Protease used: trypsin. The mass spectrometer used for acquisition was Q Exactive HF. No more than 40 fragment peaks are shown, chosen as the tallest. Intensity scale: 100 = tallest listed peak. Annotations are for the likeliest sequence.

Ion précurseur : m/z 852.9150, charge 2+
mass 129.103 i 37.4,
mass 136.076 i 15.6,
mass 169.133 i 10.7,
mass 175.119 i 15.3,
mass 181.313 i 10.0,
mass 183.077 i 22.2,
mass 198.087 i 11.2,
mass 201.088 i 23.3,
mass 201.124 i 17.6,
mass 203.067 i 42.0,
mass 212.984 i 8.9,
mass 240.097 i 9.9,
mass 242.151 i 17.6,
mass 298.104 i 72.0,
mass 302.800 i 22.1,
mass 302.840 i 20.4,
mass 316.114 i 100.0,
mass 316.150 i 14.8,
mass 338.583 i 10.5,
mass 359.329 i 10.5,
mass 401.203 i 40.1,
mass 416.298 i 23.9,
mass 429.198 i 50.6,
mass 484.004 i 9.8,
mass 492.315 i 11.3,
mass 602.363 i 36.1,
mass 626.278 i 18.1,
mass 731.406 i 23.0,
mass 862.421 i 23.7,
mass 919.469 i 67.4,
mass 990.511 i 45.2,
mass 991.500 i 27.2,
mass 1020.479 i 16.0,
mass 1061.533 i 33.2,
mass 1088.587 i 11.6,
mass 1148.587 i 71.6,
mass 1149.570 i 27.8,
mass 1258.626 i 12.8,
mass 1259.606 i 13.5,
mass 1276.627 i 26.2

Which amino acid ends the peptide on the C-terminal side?
It is lysine (K).

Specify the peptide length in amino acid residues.
Residues: 16.

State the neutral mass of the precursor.
1703.815 Da, obtained as 2 × (m/z − 1.00728).

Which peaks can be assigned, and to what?
129.103 y1-H2O, 183.077 b2-H2O, 201.088 b2, 203.067 SD internal, 242.151 LQ internal, 298.104 b3-H2O, 316.114 b3, 316.150 SDL internal, 401.203 a4, 416.298 y3, 429.198 b4, 602.363 y5, 626.278 b6-H2O, 731.406 y6, 919.469 y8, 990.511 y9, 1061.533 y10, 1148.587 y11, 1258.626 y12-H2O, 1259.606 y12-NH3, 1276.627 y12

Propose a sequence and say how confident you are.
- [Acetyl]-ASDLQSAAGMEGEIRK (confident, 99%)